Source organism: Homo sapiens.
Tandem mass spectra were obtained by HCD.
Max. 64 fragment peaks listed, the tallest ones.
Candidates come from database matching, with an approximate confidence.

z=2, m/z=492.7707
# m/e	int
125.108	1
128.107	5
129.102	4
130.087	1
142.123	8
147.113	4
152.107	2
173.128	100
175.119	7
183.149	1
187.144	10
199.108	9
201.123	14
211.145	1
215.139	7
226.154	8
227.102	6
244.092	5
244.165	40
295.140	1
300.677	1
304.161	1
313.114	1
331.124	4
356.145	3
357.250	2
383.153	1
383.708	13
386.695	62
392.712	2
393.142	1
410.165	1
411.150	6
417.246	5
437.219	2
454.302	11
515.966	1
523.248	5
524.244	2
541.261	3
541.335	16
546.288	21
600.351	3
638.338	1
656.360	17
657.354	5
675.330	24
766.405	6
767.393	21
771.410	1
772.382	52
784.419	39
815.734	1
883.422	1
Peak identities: y1 +K at 147.113; y2 +P at 244.165; y3 +L at 357.250; y4 +P at 454.302; y5 +S at 541.335; y6 +D at 656.360; y7 +Q at 784.419; y7++ at 392.712; b2 +SI at 201.123; y1-H2O at 129.102; y1-NH3 at 130.087; y2-H2O at 226.154; y7-H2O at 766.405; y7-NH3 at 767.393; y7-H2O++ at 383.708; a2 at 173.128; internal PL-CO at 183.149; internal PL at 211.145; internal QD at 244.092; internal QDS-H2O at 313.114; internal QDS at 331.124
Match: SIQDSPLPK (99%)
Modifications: none
Calculated mass: 983.5288 Da
Mass error: -1.9 ppm
Explained intensity: 54%
From protein: Tubulin-specific chaperone C (TBCC, Q15814)
Location: 164-172
Taxon: Homo sapiens
Precursor neutral mass: 983.527 Da
Residues the ladder does not order: S1-I2